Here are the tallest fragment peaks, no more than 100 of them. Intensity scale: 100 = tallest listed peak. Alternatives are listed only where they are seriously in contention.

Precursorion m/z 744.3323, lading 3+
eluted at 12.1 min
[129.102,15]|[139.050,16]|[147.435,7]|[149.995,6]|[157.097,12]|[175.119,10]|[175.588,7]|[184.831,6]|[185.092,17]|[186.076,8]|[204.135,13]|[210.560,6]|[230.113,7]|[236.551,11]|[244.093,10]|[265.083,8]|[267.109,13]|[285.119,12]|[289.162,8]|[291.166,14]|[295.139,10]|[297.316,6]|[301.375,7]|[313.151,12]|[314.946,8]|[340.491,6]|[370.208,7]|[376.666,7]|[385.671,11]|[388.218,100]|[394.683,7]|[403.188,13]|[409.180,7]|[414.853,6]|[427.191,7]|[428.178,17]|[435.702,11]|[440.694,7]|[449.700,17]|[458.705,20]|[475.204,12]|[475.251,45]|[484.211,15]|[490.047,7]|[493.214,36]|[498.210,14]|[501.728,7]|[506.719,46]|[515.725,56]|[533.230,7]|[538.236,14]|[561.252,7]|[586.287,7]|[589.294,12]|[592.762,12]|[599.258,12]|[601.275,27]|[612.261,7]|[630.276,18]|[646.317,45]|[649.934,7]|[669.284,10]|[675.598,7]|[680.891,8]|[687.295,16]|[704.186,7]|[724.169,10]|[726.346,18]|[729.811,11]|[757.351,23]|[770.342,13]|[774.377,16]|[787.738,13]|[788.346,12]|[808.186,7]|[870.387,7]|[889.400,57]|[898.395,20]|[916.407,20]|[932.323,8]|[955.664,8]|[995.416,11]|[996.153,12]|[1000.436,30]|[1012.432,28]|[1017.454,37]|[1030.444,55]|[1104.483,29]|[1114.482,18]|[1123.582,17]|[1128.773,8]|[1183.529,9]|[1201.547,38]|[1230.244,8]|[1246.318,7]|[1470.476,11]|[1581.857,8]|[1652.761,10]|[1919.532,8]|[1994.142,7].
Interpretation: [+42.0106]-GGQAHHGTQNPSQDQGNSPSGK
Posterior probability: 99%
Mods: acetylation on the N-terminus | Molecular formula: C88H135N33O36 | Theoretical neutral mass: 2229.9747 Da | Precursor mass error: +0.1 ppm | Explained intensity: 69% | Bonds covered: 17 of 21 | Stretches of unproven order: G1-Q3, A4-H5, G21-K22
Explained peaks:
y1-H2O+: 129.102
b2-H2O+: 139.050
internal PS-CO: 157.097
internal PS: 185.092
y2+: 204.135
internal TQ: 230.113
internal QD: 244.093
b3-H2O+: 267.109
b3+: 285.119
y3+: 291.166
internal PSQ-H2O: 295.139
internal PSQ: 313.151
y4-H2O+: 370.208
b8-H2O++: 385.671
y4+: 388.218
internal QNPS: 427.191
internal PSQD: 428.178
b9-H2O++: 449.700
b9++: 458.705
b5-H2O+: 475.204
y5+: 475.251
b5+: 493.214
b10-H2O++: 506.719
b10++: 515.725
y6+: 589.294
y12-NH3++: 592.762
b12-NH3++: 599.258
y12++: 601.275
b6-H2O+: 612.261
b6+: 630.276
y7+: 646.317
b7-H2O+: 669.284
b7+: 687.295
y8-NH3+: 757.351
b8-H2O+: 770.342
y8+: 774.377
b8+: 788.346
y9+: 889.400
b9-H2O+: 898.395
b9+: 916.407
y10-NH3+: 1000.436
b10-H2O+: 1012.432
y10+: 1017.454
b10+: 1030.444
y11+: 1104.483
y12-H2O+: 1183.529
y12+: 1201.547

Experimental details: Origin (species): Homo sapiens. Sample details: clinical group: histologically normal; time: adult; material: prostate; extract: SDS-PAGE gel protein fractionation; method: gel fractionation, LTQ Orbitrap Elite; fraction: 18. enzyme=trypsin. Method used for fragmentation: HCD.